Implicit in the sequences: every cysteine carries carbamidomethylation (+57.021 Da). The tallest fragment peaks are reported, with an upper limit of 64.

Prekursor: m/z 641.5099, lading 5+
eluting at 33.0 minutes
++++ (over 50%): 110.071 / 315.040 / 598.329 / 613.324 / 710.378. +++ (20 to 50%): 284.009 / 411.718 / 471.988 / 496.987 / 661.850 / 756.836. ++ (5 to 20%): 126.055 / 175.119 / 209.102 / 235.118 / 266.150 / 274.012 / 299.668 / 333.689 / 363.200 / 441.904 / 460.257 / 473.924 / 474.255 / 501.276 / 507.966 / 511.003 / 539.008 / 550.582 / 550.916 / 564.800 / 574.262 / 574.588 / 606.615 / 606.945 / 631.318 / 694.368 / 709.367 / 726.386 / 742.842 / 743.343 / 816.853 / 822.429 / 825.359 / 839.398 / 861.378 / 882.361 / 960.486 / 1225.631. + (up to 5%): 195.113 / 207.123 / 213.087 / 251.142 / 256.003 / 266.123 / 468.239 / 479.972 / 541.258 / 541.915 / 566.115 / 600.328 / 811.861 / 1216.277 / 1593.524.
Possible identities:
* GSEEM[Oxidation]GGGPGAPHEGPLHAPPPPAPHQPPAASR	0.90
Modified residues: oxidation on M5
Calculated monoisotopic mass: 3202.5003 Da
Mass error: +4.0 ppm
Observed mass: 3202.513 Da
Order not shown by the fragments: G1-A19, P23-H26, P29-S32
Fragment ions: 598.329 = y_6, 613.324 = y_12++, 710.378 = y_14++, 110.071 = Imm-H, 661.850 = y_13++, 299.668 = y_6++, 726.386 = y_7, 235.118 = int. PH, 474.255 = y_14+++ isotope, 460.257 = int. PPPPA, 473.924 = y_14+++, 501.276 = y_5, 564.800 = y_11++, 175.119 = y_1, 1225.631 = y_12, 631.318 = int. PHEGPL, 266.150 = int. APP, 882.361 = b_11-CH4SO, 363.200 = int. APPP, 209.102 = int. HA, 709.367 = y_7-NH3, 251.142 = y_5++, 207.123 = int. PH-CO, 266.123 = int. HQ, 195.113 = int. PP

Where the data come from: Species of origin: Homo sapiens. Digestion enzyme: trypsin. Tandem mass spectra were obtained by HCD.